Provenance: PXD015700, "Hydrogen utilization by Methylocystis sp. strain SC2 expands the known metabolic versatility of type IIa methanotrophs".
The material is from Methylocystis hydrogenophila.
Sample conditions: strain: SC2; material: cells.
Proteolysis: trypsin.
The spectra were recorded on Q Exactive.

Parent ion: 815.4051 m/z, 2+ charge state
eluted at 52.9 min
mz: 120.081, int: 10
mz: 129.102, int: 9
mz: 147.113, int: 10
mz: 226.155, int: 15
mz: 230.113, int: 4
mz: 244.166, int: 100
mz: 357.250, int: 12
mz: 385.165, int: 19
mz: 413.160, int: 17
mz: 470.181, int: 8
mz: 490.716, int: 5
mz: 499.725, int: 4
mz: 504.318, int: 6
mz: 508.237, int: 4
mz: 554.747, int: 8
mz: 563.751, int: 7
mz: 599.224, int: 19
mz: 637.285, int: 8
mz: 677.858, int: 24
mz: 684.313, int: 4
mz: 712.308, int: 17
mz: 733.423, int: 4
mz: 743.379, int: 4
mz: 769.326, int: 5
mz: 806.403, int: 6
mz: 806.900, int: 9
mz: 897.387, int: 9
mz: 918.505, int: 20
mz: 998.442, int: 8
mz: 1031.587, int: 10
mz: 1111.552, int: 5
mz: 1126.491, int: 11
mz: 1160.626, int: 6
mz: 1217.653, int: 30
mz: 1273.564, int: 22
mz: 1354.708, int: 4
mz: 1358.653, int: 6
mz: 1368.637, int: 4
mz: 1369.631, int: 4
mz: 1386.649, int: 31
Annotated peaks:
- y1 +K, 147.113
- y2 +P, 244.166
- y3 +L, 357.250
- y4 +F, 504.318
- y6 +TQ, 733.423
- y8 +GQ, 918.505
- y9 +I, 1031.587
- y10 +E, 1160.626
- y11 +G, 1217.653
- y12 +H, 1354.708
- y12++, 677.858
- y13++ +M, 743.379
- b4, 413.160
- b5 +G, 470.181
- b6 +E, 599.224
- b7 +I, 712.308
- b8 +G, 769.326
- b8++, 385.165
- b9 +Q, 897.387
- b10 +T, 998.442
- b10++, 499.725
- b11 +Q, 1126.491
- b11++, 563.751
- b12 +F, 1273.564
- b12++, 637.285
- b13 +L, 1386.649
- y1-H2O, 129.102
- y2-H2O, 226.155
- b10-H2O++, 490.716
- b11-H2O++, 554.747
- b13-H2O, 1368.637
- b13-NH3, 1369.631
- a7, 684.313
- a13, 1358.653
- precursor-H2O++, 806.403
- precursor-NH3++, 806.900
- internal QT, 230.113
- immonium F, 120.081
What it could be:
1. GSMHGEIGQTQFLPK	0.99
Elemental formula: C71H112N20O22S | Mass error: -1.5 ppm | Matched intensity: 98% | Backbone bonds with an ion: 13 of 14 | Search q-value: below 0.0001 | Measured neutral mass: 1628.796 Da | Stretches of unproven order: G1-S2